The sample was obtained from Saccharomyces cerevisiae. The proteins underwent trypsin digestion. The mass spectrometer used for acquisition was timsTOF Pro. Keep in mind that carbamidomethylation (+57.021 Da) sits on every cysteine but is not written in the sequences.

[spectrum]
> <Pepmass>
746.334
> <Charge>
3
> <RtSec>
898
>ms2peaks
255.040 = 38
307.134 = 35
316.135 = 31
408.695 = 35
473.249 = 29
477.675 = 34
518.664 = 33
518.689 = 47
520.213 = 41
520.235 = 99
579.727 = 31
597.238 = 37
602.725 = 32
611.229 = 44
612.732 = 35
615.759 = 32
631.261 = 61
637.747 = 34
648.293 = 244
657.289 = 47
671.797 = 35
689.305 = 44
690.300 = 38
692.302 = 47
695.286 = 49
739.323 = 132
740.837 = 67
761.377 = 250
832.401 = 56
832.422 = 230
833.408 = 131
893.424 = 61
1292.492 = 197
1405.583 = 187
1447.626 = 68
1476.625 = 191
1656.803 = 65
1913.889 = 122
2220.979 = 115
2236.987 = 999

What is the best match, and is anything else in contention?
YCQEMGHEVSALALQDETR (prob. 99%)

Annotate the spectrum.
2236.987 precursor, 761.377 y6, 648.293 y5, 832.422 y7, 1292.492 b11, 1476.625 b13, 1405.583 b12, 1913.889 y17, 520.235 y4, 1656.803 y15, 631.261 y5-NH3, 893.424 y16²⁺, 611.229 b10²⁺, 637.747 b11-H2O²⁺, 602.725 b10-NH3²⁺, 316.135 y5-NH3²⁺, 473.249 y8²⁺

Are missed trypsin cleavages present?
No missed sites.

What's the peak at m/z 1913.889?
Peak m/z 1913.889 -> y17: the last 17 residues (QEMGHEVSALALQDETR), charge 1+.